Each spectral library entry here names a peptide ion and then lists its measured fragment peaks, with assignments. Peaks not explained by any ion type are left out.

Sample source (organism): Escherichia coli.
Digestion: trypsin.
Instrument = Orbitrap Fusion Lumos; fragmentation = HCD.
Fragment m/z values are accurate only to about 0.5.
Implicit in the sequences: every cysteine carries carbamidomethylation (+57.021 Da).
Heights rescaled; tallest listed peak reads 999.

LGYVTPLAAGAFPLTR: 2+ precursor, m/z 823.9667
1113.72, 999 (y11)
136.07, 823 (imm(Y))
1114.72, 712 (y11 M+1)
334.25, 260 (b3)
903.58, 255 (y9)
832.60, 253 (y8)
1214.72, 249 (y12)
761.54, 232 (y7)
486.33, 182 (y4)
1215.78, 173 (y12 M+1)
904.54, 149 (y9 M+1)
1016.73, 134 (y10)
469.31, 105 (y4-NH3)
833.62, 99 (y8 M+1)
405.24, 98 (a4)
633.43, 90 (y5)
175.18, 82 (y1)
762.48, 75 (y7 M+1)
1017.64, 72 (y10 M+1)
389.26, 68 (y3)
171.15, 62 (b2)
557.51, 57 (y11(2+))
516.37, 56 (b5-H2O)
371.27, 55 (y3-H2O)
How sure: 99%

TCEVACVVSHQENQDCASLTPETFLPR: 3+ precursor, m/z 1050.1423
859.49, 999 (y7)
860.52, 572 (y7 M+1)
391.17, 461 (b3)
262.11, 444 (b2)
960.59, 416 (y8)
1160.72, 342 (y10)
272.21, 329 (y2)
1161.71, 290 (y10 M+1)
633.37, 258 (y5)
961.56, 224 (y8 M+1)
1073.69, 201 (y9)
1231.75, 181 (y11)
490.24, 164 (b4)
385.28, 142 (y3)
1074.68, 131 (y9 M+1)
561.23, 122 (b5)
175.23, 122 (y1)
762.33, 111 (y6)
234.21, 110 (a2)
1391.83, 106 (y12)
1232.75, 106 (y11 M+1)
255.22, 105 (y2-NH3)
634.38, 104 (y5 M+1)
392.18, 103 (b3 M+1)
532.33, 97 (y4)
How sure: 99%

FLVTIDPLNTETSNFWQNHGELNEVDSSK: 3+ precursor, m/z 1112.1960
261.15, 999 (b2)
233.14, 892 (a2)
120.10, 394 (imm(F))
443.27, 275 (b4-H2O)
234.16, 235 (y2)
1077.54, 226 (y10)
436.27, 214 (y4)
321.19, 199 (y3)
360.27, 151 (b3)
535.34, 132 (y5)
461.27, 126 (b4)
1078.59, 103 (y10 M+1)
891.56, 100 (y8)
778.36, 97 (y7)
216.11, 90 (y2-H2O)
1218.84, 89 (y21(2+))
556.36, 89 (b5-H2O)
129.17, 85 (y1-H2O)
444.25, 84 (b4-H2O M+1)
437.22, 80 (y4 M+1)
147.23, 80 (y1)
646.36, 73 (y6-H2O)
1214.63, 70 (y11)
1328.66, 64 (y12)
1215.55, 59 (y11 M+1)
How sure: 99%